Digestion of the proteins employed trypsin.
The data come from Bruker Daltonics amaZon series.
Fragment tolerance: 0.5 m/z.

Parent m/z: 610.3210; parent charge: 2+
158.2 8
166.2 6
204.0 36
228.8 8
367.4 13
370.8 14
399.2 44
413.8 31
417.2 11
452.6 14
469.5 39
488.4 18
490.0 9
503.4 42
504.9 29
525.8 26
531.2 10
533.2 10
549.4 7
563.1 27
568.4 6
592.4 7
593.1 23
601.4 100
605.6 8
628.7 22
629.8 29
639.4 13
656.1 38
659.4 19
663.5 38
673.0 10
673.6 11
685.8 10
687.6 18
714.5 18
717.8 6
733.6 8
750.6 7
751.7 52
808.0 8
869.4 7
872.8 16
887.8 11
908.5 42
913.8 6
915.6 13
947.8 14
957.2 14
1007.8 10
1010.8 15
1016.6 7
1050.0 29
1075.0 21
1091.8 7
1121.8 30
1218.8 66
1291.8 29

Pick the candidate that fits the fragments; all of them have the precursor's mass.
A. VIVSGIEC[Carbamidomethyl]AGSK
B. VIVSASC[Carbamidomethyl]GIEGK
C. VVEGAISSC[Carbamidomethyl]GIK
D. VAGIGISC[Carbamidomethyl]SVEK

Answer: B, VIVSASC[Carbamidomethyl]GIEGK. Looking at matched b and y ions, we get 3 for A, 10 for B, 1 for C and 1 for D.

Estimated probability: 98%
Fragment assignments:
- 204.0: y2
- 399.2: b4
- 503.4: y5
- 601.4: precursor-H2O++
- 663.5: y6
- 750.6: y7
- 869.4: b9-H2O
- 887.8: b9
- 908.5: y9
- 1007.8: y10
- 1016.6: b10